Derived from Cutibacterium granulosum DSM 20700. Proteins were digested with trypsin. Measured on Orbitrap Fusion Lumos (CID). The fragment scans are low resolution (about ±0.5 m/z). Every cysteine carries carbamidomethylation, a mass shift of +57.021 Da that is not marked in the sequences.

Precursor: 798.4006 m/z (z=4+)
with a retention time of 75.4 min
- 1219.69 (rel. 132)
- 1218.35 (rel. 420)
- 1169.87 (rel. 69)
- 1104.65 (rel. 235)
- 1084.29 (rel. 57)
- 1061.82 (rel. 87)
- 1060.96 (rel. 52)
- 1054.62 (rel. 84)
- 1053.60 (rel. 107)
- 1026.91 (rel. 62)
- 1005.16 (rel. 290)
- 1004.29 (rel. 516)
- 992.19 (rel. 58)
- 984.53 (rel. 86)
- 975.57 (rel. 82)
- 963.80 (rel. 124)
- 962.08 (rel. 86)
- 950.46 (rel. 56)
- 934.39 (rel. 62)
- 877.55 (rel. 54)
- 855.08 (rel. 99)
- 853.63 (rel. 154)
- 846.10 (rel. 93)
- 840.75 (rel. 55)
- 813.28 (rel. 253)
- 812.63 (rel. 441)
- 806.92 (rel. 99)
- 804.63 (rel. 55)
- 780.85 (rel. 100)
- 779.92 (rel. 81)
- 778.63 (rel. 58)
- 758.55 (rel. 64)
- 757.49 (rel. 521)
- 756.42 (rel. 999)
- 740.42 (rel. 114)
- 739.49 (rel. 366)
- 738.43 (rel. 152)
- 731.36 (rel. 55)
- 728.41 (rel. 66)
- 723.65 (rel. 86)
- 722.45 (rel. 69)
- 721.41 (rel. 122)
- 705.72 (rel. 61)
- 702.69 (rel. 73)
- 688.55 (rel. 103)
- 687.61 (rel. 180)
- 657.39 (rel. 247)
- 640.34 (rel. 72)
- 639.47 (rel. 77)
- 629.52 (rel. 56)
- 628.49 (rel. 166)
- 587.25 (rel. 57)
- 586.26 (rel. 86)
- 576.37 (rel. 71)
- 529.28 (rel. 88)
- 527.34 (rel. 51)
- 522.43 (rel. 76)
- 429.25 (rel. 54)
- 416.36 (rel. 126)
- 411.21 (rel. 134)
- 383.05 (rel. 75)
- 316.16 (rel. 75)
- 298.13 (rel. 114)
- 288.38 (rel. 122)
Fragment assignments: 723.65: y12++ | 779.92: y13++ +I | 975.57: y16++ +DEF | 1004.29: y17++ +G | 1169.87: y20++ +MSL | 1218.35: y21++ +P | 812.63: y21+++ | 586.26: b5+ | 657.39: b6+ +A | 756.42: b7+ +V | 984.53: b9+ +PM | 639.47: b6-H2O+ | 738.43: b7-H2O+ | 739.49: b7-NH3+ | 1053.60: b10-H2O+ | 728.41: a7+ | 853.63: y14++ or b8+ | 740.42: b7-NH3+ 13C | 757.49: b7+ 13C | 1054.62: b10-H2O+ 13C
Possible identities:
#1 TQLQDAVPMSLGDEFIAYATTLRHEVER (prob. 90%)
PTMs: none | Formula: C139H220N38O46S | Explained intensity: 53% | Cleavages seen: 9 of 27 | Protein match: Aspartate ammonia-lyase (aspA, U1EXG3) | Position in protein: 101-128 | Observed mass: 3189.573 Da